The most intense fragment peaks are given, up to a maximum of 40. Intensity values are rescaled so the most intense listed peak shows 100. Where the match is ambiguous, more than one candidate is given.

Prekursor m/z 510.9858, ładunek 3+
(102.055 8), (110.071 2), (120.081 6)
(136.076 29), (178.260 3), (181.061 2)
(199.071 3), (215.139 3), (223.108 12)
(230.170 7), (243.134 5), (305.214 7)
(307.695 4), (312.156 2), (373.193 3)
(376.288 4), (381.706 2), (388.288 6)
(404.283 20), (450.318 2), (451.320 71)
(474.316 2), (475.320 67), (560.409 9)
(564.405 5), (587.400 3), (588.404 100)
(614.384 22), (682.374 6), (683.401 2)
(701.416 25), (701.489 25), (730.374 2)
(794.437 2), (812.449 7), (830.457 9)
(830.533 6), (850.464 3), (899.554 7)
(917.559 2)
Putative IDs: {"(+304.21)-VAIIESYK(+304.21)": "secure"}
Chemical formula: C59[13C]14H121N11[15N]4O19; Theoretical neutral mass: 1529.9314 Da; Precursor error: +2.7 ppm; Cleavages seen: 7 of 7; Measured neutral mass: 1529.936 Da; Order not fixed by the main ion series: none
Peak labels: y1 (451.320); y2 (614.384); y2++ (307.695); y3 (701.416); y4 (830.457); b1 (404.283); b2 (475.320); b3 (588.404); b4 (701.489); b5 (830.533); b6 (917.559); y3-H2O (683.401); y4-H2O (812.449); b6-H2O (899.554); a1 (376.288); a3 (560.409); internal IE-CO (215.139); internal IE (243.134); immonium E (102.055); immonium Y (136.076); intact tag (305.214)

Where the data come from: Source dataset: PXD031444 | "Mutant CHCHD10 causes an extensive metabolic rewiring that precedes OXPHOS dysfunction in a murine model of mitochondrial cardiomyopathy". Sample from Mus musculus. The study asks how mutant CHCHD10 drives metabolic rewiring and the mitochondrial integrated stress response in the heart before bioenergetic failure. Heart tissue from CHCHD10 knock-in mutant mice and wild-type controls was profiled by proteomics. Conditions of this sample: material: heart. Digested with trypsin. Precursors were fragmented using HCD; instrument: Orbitrap Fusion Lumos.